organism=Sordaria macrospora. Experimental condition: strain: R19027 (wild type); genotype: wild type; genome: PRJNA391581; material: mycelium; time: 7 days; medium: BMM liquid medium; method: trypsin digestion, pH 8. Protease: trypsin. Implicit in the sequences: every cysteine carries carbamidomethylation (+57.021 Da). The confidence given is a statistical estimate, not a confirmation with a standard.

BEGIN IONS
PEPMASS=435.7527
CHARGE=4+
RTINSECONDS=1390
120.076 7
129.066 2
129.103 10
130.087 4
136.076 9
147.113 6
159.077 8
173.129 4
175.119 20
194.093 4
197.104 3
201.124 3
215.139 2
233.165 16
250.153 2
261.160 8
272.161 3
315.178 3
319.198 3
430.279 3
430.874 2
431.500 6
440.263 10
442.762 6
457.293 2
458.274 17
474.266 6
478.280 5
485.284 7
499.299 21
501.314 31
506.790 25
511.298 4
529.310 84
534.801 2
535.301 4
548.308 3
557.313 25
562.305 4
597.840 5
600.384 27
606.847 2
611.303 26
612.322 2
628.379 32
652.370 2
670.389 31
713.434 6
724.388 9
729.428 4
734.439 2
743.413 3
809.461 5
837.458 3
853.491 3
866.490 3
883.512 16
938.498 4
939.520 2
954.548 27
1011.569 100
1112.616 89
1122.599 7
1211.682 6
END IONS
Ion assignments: 175.12 (y1 +R), 474.27 (y4 +GLE), 670.39 (y6 +PV), 883.51 (y8 +GR), 954.55 (y9 +A), 1011.57 (y10 +G), 1112.62 (y11 +T), 1211.68 (y12 +V), 458.27 (b4), 529.31 (b5 +A), 628.38 (b6 +V), 729.43 (b7 +T), 809.46 (y7-17), 866.49 (y8-17), 440.26 (b4-18), 511.30 (b5-18), 430.28 (a4), 501.31 (a5), 600.38 (a6), 431.50 (p-17(4+)), 129.07 (int GA), 159.08 (int TG), 173.13 (int LS-28), 201.12 (int LS), 272.16 (int TAV)
Call: RLSTAVTGAGRPVGLER (0.99)
Mods: none
Formula: C73H130N26O23
Monoisotopic mass: 1738.9802 Da
Matched intensity: 68%
Cleavages seen: 9 of 16
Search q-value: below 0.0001
From protein: Trehalose-6-phosphate phosphatase (SMACR_07606, A0A8S9A197)
Location: 121-137
Species: Sordaria macrospora